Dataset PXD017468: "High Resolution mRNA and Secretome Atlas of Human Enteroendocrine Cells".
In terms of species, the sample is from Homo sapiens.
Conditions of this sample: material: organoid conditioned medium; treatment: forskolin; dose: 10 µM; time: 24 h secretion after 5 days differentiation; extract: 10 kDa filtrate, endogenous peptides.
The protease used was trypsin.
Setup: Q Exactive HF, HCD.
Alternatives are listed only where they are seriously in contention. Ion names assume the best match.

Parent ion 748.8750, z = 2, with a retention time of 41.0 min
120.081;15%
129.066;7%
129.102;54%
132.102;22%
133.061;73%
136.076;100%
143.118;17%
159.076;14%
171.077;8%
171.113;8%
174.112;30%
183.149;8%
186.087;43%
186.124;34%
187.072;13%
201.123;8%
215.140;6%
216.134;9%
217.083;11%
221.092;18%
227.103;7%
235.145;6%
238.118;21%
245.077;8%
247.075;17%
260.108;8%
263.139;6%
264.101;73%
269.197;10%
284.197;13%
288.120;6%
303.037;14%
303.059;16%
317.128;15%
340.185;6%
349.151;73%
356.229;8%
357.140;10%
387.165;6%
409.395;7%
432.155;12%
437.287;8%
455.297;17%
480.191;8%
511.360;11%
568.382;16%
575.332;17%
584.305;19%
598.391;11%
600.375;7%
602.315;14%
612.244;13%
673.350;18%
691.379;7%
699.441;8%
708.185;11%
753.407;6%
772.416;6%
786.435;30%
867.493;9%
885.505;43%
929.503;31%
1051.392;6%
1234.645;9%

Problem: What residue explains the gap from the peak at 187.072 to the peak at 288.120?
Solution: Gap of 101.048 observed, consistent with residue mass 101.048 for threonine (T).

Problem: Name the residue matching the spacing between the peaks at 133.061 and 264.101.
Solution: gap=131.040; residue=methionine (M); residue mass=131.040

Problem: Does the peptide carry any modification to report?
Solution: No, none to report.

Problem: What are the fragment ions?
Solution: 133.06 -> y1, 264.10 -> y2, 612.24 -> y5, 187.07 -> b2, 288.12 -> b3, 602.32 -> b6, 673.35 -> b7, 786.44 -> b8, 885.51 -> b9, 247.08 -> y2-NH3, 432.16 -> y4-NH3, 357.14 -> b4-H2O, 584.31 -> b6-H2O, 867.49 -> b9-H2O, 159.08 -> a2, 284.20 -> int(VAL), 317.13 -> int(GQM), 349.15 -> int(YGQ), 480.19 -> int(YGQM), 136.08 -> imm. Y

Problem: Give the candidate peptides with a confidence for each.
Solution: DATSKVALVYGQMN
Conf.: high, 99%

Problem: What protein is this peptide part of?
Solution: ATP synthase F(1) complex subunit beta, mitochondrial (ATP5F1B, P06576), residues 260 to 273.

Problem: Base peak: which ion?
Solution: The ion imm. Y gives the peak at m/z 136.076; it corresponds to the immonium ion of tyrosine.

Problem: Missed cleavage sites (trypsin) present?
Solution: 1, located after K5.